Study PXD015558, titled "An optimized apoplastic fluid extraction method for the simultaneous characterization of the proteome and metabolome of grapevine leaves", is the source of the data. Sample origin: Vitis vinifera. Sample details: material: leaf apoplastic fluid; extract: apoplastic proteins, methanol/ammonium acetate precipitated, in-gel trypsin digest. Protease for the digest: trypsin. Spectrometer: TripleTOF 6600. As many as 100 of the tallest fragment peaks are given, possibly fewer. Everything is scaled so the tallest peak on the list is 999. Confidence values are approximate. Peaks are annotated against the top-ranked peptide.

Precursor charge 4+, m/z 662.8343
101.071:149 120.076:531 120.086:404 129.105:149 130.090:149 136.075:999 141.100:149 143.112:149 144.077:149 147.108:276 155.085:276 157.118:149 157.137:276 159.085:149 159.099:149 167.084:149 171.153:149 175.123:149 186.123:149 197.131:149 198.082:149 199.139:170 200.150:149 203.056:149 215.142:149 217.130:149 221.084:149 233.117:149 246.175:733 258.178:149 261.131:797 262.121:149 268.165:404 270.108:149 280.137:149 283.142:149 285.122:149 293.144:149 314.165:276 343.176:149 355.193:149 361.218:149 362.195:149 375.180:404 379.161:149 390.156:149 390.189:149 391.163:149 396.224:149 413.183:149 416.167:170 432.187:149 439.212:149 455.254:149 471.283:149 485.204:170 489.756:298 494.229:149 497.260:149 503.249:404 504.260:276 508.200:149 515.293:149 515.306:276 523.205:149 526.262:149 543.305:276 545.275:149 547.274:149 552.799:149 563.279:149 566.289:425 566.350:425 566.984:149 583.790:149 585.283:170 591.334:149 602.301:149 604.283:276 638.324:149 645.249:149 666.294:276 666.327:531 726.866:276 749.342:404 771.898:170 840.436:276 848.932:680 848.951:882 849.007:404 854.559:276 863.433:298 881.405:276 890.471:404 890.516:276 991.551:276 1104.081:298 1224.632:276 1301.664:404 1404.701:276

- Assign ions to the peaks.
  imm. Y (136.075), y(15)++ (848.951), b(2) (261.131), y(2) (246.175), b(5) (666.327), y(15)+++ (566.289), PGL internal (268.165), b(4) (503.249), b(6)-H2O (749.342), y(11) (1301.664), y(1) (147.108), b(4) isotope (504.260), y(15)-NH3++ (840.436), b(7) (881.405), y(8) (890.516), y(9) (991.551), y(13)++ (771.898), imm. Q (101.071), y(1)-NH3 (130.090), b(2)-CH4SO (197.131), NAP internal (283.142), y(3) (361.218), YTN internal (379.161), b(3) (390.156), PGLQ internal (396.224), y(4)-H2O (471.283), a(5) (638.324)

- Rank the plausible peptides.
  M(+15.99)LELYTNAPGLQFYTSNSLKDVK, probability 99%

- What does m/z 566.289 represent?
  m/z 566.289 corresponds to y(15)+++, i.e. the last 15 residues (PGLQFYTSNSLKDVK), charge 3+.

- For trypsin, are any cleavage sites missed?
  1; cleavage was missed after K20.

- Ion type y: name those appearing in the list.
  y1, y2, y3, y8, y9, y11, y13 and y15.

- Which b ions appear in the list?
  b2, b3, b4, b5 and b7.